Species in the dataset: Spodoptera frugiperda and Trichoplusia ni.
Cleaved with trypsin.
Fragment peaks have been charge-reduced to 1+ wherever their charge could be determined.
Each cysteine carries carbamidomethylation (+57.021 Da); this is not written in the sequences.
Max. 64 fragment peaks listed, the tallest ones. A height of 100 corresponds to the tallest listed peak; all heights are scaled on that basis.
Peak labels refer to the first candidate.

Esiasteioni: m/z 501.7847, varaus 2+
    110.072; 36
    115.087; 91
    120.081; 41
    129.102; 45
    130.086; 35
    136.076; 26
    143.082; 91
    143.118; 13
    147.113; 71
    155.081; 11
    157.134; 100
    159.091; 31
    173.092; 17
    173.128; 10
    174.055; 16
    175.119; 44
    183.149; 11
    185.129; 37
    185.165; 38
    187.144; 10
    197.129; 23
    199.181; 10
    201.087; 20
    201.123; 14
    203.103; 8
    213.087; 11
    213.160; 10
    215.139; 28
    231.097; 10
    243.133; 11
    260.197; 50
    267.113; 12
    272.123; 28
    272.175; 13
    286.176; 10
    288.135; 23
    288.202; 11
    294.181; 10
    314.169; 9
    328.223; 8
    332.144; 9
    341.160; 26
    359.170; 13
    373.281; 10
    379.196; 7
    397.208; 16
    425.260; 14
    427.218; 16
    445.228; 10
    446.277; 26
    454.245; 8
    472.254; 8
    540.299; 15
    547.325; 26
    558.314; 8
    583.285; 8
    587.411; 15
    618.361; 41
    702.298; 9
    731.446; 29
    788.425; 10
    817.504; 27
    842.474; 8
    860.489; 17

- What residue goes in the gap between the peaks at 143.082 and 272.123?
  Peak-to-peak difference 129.041; matches glutamate (E), residue mass 129.043.

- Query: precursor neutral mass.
  Multiplying (m/z − 1.00728) by 2 gives a neutral mass of 1001.555 Da.

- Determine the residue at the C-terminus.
  It is lysine (K).

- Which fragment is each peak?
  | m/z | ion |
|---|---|
| 115.09 | a2 |
| 143.08 | b2 |
| 147.11 | y1 |
| 260.20 | y2 |
| 129.10 | y1-18 |
| 618.36 | y5 |
| 130.09 | y1-17 |
| 159.09 | imm. W |
| 731.45 | y6 |
| 272.12 | b3 |
| 547.33 | y4 |
| 341.16 | int ATW-18 |
| 446.28 | y3 |
| 860.49 | y7 |
| 359.17 | int ATW |
| 286.18 | int LAT |
| 314.17 | int AEL |
| 842.47 | y7-18 |
| 472.25 | int LATW |

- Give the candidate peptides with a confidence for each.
  AAELATWIK
Conf.: almost certain, 99%
Close rivals: none

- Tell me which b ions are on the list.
  b2 and b3.